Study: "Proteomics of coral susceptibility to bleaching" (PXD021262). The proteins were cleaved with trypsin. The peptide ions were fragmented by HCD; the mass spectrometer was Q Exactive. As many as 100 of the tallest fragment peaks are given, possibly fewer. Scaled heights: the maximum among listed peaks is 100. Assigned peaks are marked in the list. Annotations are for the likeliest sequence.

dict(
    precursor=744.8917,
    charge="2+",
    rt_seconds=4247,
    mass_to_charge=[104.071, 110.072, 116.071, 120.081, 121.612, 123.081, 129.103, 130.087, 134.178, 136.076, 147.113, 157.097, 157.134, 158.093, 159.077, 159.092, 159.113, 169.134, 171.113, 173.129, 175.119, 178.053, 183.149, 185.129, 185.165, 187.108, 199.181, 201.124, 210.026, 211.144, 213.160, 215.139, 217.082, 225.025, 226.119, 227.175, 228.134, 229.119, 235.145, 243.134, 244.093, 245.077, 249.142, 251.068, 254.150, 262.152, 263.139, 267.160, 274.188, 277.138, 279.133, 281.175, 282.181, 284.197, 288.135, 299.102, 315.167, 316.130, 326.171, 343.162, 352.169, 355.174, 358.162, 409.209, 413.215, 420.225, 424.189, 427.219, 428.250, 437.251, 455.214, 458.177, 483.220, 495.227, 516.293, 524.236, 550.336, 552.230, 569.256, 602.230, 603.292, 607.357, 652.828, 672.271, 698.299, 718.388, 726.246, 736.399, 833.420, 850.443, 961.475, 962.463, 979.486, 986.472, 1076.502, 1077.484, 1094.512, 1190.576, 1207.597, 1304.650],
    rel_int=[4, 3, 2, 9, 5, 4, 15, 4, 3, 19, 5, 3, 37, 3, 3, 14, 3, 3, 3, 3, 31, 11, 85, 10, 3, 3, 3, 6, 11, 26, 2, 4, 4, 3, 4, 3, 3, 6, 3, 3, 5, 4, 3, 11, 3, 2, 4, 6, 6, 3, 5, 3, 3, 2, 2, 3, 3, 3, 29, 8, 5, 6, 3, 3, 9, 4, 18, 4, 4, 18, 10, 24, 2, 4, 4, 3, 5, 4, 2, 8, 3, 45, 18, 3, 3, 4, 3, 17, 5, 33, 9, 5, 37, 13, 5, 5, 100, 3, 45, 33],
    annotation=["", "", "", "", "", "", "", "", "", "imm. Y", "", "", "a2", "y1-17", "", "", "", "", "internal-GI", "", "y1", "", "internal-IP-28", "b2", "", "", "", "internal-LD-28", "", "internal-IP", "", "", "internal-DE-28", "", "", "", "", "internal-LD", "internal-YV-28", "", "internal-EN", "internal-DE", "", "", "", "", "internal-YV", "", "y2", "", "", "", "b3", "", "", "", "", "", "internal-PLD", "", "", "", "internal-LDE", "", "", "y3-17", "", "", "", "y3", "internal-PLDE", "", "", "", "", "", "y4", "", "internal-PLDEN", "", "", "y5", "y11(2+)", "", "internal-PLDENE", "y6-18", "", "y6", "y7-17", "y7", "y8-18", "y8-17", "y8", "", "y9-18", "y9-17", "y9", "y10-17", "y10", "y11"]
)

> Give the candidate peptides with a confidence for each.
AIPLDENEGIYVR
Confidence: 99%

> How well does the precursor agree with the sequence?
That is an error of +4.6 ppm, since the calculated m/z is 744.8883.

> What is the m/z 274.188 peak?
Ion y2 is the peak at m/z 274.188: the last 2 residues (VR), charge 1+.

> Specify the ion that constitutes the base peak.
The peak at m/z 1094.512 is the ion y9, which here means the last 9 residues (DENEGIYVR), charge 1+.